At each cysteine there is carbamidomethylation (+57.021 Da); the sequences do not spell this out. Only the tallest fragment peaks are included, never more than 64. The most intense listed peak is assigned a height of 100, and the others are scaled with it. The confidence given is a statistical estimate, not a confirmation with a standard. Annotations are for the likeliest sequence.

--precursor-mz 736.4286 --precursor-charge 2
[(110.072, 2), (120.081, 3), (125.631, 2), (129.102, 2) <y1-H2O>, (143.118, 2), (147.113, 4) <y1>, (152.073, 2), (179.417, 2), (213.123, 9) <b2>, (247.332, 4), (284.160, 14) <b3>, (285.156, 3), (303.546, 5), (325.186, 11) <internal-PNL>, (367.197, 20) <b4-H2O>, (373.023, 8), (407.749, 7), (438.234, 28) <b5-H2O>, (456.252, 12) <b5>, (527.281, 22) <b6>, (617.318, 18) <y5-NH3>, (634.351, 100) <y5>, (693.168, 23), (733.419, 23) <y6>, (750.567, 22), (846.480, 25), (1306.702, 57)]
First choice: [+27.9949]-ALATAAVIVPNLYK
Match confidence: probable, 90%
Error: -1.3 ppm
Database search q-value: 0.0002
Observed mass: 1470.843 Da

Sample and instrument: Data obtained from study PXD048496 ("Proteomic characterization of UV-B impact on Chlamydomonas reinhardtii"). Taxonomy: Chlamydomonas reinhardtii. The sample was digested using trypsin. Instrument for these spectra: Q Exactive HF.